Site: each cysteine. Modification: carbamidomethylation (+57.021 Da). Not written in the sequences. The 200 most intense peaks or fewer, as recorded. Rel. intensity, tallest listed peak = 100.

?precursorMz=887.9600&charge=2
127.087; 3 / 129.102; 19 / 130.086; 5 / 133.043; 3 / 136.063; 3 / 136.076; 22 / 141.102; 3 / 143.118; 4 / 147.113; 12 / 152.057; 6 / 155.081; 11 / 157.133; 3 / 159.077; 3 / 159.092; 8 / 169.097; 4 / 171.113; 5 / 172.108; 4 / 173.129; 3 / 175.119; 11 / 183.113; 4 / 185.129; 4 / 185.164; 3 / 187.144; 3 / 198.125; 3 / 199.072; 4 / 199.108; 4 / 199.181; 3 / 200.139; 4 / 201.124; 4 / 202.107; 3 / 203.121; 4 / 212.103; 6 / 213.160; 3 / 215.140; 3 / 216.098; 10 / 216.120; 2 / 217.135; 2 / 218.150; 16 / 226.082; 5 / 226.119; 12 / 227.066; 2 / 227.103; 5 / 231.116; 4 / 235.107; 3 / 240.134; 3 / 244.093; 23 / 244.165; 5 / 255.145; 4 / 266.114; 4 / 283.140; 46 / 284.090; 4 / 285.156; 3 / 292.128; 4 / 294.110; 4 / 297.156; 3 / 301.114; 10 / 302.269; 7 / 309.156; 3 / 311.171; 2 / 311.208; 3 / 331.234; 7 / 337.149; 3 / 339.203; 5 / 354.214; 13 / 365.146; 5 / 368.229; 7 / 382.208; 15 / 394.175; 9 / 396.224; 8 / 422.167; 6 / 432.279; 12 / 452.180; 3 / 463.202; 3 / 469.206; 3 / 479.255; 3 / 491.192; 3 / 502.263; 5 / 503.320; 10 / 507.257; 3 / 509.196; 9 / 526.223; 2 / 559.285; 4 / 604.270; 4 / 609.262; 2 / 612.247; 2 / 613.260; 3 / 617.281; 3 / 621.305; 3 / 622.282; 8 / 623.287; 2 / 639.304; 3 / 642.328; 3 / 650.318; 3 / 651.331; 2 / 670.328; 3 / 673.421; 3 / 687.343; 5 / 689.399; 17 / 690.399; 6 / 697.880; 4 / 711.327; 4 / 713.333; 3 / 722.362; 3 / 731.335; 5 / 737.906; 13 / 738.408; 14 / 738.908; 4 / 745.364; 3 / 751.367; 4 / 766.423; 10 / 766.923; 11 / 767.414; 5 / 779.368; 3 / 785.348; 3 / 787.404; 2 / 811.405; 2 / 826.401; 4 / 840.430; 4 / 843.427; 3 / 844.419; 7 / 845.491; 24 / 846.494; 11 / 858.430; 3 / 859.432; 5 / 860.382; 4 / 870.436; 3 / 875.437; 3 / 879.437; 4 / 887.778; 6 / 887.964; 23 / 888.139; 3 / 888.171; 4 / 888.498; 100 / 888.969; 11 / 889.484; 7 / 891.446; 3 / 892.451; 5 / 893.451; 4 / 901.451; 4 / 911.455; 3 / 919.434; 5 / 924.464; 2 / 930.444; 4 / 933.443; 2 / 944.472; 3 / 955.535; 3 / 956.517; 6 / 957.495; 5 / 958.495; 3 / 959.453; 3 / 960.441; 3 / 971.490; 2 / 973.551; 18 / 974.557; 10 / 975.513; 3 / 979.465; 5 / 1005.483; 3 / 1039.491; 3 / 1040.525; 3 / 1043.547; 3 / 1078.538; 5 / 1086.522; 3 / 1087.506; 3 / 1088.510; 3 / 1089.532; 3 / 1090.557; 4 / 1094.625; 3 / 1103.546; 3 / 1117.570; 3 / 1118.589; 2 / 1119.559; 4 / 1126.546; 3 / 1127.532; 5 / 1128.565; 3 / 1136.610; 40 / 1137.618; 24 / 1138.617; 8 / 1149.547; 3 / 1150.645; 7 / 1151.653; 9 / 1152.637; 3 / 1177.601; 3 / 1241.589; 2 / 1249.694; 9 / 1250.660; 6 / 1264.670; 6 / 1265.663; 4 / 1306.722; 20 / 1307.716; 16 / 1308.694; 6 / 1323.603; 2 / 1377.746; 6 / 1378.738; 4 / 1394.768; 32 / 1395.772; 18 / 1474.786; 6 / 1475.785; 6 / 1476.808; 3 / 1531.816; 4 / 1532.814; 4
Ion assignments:
y(1) +K	147.11
y(2) +A	218.15
y(3) +I	331.23
y(4) +T	432.28
y(5) +A	503.32
y(6) +W	689.40
y(8) +GV	845.49
y(9) +Q	973.55
y(10) +Y	1136.61
y(11) +L	1249.69
y(12) +G	1306.72
y(13) +A	1377.75
y(14)(2+) +P	737.91
y(15) +G	1531.82
y(15)(2+)	766.42
b(2) +NE	244.09
b(3) +G	301.11
b(5) +PA	469.21
b(6) +G	526.22
b(7) +L	639.30
b(11)	1086.52
y(1)-H2O	129.10
y(1)-NH3	130.09
y(2)-H2O	200.14
y(2)-NH3	201.12
y(9)-H2O	955.54
y(9)-NH3	956.52
y(10)-H2O	1118.59
b(2)-H2O	226.08
b(2)-NH3	227.07
b(3)-NH3	284.09
b(5)-NH3	452.18
b(6)-NH3	509.20
b(7)-H2O	621.31
b(7)-NH3	622.28
b(8)-NH3	785.35
a(2)	216.10
p-NH3(2+)	879.44
p(2+)	887.96
int(GP-CO)	127.09
int(PA-CO)	141.10
int(GL-CO)	143.12
int(GP)	155.08
int(IA-CO)	157.13
int(PA)	169.10
int(GL)	171.11
int(IA)	185.13
int(TI-CO)	187.14
int(TI)	215.14
int(GPA)	226.12
int(GPAG)	283.14
int(QGV)	285.16
int(YQ)	292.13
int(PAGL)	339.20
int(PAGLY)	502.26
Imm-Y	136.08
Imm-W	159.09
b(7)-NH3+i	623.29
y(6)+i	690.40
y(14)(2+)+i	738.41
y(14)(2+)+2i	738.91
y(15)(2+)+i	766.92
y(8)+i	846.49
y(9)+i	974.56
y(10)+i	1137.62
y(10)+2i	1138.62
y(12)+i	1307.72
y(13)+i	1378.74
y(15)+i	1532.81
Best match: NEGPAGLYQGVWATIAK
Est. probability: 99%
Modifications: none
Molecular formula: C81H123N21O24
Calculated mass: 1773.9050 Da
Mass error: +0.3 ppm
Cleavages seen: 14 of 16
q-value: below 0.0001
From protein: Uncharacterized protein (Esi_0046_0111, D7G1Z4)
Protein's organism: Ectocarpus siliculosus
Observed mass: 1773.905 Da
Order not shown by the fragments: N1-E2, G10-V11

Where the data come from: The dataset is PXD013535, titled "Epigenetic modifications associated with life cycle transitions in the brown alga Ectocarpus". The sample was taken from Ectocarpus siliculosus. Histones acid-extracted from isolated nuclei, TCA-precipitated, separated on 14% SDS-PAGE; bands excised and digested with trypsin/LysC (or chymotrypsin, ArgC, elastase); nanoLC-MS/MS on Q Exactive HF-X or TripleTOF 6600, Mascot search. Sample details: strain: Ec32; material: histones from isolated nuclei; extract: acid-extracted histones, SDS-PAGE gel band, protease digest. Protease for the digest: trypsin. Fragmentation was carried out by HCD, with Q Exactive HF-X as the instrument.